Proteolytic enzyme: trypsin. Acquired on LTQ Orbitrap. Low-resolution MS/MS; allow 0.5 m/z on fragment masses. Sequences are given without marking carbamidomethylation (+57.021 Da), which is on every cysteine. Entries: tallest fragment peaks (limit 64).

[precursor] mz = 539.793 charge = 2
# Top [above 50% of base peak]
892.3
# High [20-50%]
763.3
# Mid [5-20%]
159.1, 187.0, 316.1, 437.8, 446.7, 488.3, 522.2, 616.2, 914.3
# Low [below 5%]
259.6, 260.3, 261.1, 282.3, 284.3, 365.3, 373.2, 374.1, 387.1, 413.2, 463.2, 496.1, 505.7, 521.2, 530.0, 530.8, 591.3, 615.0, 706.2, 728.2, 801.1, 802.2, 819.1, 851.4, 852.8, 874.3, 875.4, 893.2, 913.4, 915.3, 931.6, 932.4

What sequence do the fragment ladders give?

The uncharged mass of the precursor at m/z 539.793 (2+) is 1077.571 Da.

y series (read from the C-terminus; start 19.018, water plus a proton):
y2 260.3: +241.3 = a gap, perhaps K/Q + L/I
y3 373.2: +112.9 = L/I
y4 488.3: +115.1 = D
y5 616.2: +127.9 = K/Q
y6 763.3: +147.1 = F
y7 892.3: +129.0 = E
From the final y ion to the whole peptide (MH+): 186.3 = a gap, perhaps W, or A + D, or E + G, or S + V

Start at 1.007 (a proton) and follow the b series from the N-terminus:
b 187.0: +186.0 = a gap, perhaps W, or A + D, or E + G, or S + V
b 316.1: +129.1 = E
b 463.2: +147.1 = F
b 706.2: +243.0 = a gap, perhaps D + K/Q, or E + N, or G + W, or R + S
b 932.4: +226.2 = a gap, perhaps E + P, or L/I + L/I
Final b -> MH+ less water: 128.2 = K/Q

From b 932.4, y 260.3 and the neutral mass: 113.1 = L/I

Sequence with mass gaps: (186.0 Da)EF(K/Q)DLL(K/Q). I and L are not distinguished.

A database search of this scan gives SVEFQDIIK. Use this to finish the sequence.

Gap 186.0 -> SV (186.100)
Peptide mass: 1077.571 Da (calculated).

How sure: confident, 99%
Assigned peaks:
| m/z | ion |
|---|---|
| 260.3 | y(2)+ +IK |
| 373.2 | y(3)+ +I |
| 488.3 | y(4)+ +D |
| 616.2 | y(5)+ +Q |
| 763.3 | y(6)+ +F |
| 892.3 | y(7)+ +E |
| 446.7 | y(7)++ |
| 187.0 | b(2)+ +SV |
| 316.1 | b(3)+ +E |
| 463.2 | b(4)+ +F |
| 706.2 | b(6)+ +QD |
| 932.4 | b(8)+ +II |
| 874.3 | y(7)-H2O+ |
| 437.8 | y(7)-H2O++ |
| 801.1 | b(7)-H2O+ |
| 914.3 | b(8)-H2O+ |
| 159.1 | a(2)+ |
| 530.8 | p-H2O++ |
| 893.2 | y(7)+ isotope |